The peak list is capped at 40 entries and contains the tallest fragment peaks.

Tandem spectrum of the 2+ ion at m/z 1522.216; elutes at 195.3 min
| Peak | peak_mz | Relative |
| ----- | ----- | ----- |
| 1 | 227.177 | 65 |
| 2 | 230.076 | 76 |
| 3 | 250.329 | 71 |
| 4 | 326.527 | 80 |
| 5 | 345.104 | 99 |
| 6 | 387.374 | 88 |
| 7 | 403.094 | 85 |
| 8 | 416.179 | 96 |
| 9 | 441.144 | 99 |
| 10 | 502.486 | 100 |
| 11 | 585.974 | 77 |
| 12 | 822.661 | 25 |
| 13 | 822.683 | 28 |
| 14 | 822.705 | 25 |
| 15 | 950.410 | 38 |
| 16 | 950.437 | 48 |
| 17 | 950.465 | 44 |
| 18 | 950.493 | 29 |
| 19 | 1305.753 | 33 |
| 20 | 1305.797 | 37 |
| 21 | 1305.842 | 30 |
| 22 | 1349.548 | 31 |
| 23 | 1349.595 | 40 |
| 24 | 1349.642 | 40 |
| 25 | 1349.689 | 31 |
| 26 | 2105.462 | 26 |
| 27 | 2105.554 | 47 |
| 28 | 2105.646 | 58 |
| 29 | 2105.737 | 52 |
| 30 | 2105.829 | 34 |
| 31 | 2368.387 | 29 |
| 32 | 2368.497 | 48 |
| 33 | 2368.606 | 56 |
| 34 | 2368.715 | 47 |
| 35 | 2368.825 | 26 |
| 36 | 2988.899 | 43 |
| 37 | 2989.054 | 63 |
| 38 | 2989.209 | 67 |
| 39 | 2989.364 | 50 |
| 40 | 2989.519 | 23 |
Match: NDDVFIYFTDHGAPGLIAFPDDELYAK (60%)
Observed mass: 3042.417 Da
Assignments:
345.104 b3+
230.076 b2+
950.437 y8+
1349.595 b11-H2O+

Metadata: The sample was obtained from Schistosoma mansoni. Recorded for this sample: material: male posterior third (back end); time: adult, 45 days after mouse infection; sex: male. The proteins underwent trypsin digestion.